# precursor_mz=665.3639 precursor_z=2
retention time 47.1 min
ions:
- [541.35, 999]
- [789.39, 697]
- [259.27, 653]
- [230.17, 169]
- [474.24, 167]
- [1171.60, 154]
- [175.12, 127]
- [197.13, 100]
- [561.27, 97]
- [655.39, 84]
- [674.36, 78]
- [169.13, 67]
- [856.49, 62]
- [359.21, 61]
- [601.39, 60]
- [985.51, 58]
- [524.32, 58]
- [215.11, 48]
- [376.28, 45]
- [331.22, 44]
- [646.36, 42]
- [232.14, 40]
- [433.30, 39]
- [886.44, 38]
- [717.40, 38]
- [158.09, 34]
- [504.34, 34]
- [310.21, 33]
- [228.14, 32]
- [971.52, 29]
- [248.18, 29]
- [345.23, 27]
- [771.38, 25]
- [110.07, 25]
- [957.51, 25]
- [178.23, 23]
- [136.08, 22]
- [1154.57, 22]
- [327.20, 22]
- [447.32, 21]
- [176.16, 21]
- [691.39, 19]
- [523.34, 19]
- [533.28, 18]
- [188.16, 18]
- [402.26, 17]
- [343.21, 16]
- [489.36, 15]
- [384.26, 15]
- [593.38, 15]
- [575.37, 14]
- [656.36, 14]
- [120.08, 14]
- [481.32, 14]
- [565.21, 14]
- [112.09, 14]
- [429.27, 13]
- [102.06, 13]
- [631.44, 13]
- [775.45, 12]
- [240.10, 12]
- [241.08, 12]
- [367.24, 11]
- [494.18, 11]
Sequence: (tmt)-EDSLDPVIGR [99%]
Elemental formula: C54[13C]4H97N14[15N]O20 | Mass error: -0.5 ppm | Intensity explained: 67% | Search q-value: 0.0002 | Organism: Bacillus subtilis | Neutral mass: 1328.713 Da | Order taken from the database: none
Fragment ions: immonium E = 102.06, immonium R-NH3 = 112.09, y1-NH3 = 158.09, internal PV-CO = 169.13, y1 = 175.12, internal PV = 197.13, y2-NH3 = 215.11, tag ion = 230.17, y2 = 232.14, internal PVI = 310.21, a1 = 331.22, y3 = 345.23, b1 = 359.21, internal PVIG = 367.24, b2 = 474.24, y5-NH3 = 524.32, a3 = 533.28, y5 = 541.35, b3 = 561.27, a4 = 646.36, b4 = 674.36, b5-H2O = 771.38, b5 = 789.39, y8 = 856.49, b6 = 886.44, a7 = 957.51, y9 = 971.52, b7 = 985.51

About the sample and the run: Taxon: Bacillus subtilis PY79. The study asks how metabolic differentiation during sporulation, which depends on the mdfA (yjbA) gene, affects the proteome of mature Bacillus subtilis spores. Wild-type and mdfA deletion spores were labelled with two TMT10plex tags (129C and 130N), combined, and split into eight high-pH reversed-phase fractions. The peptides result from digestion with trypsin. MS instrument: Orbitrap Fusion.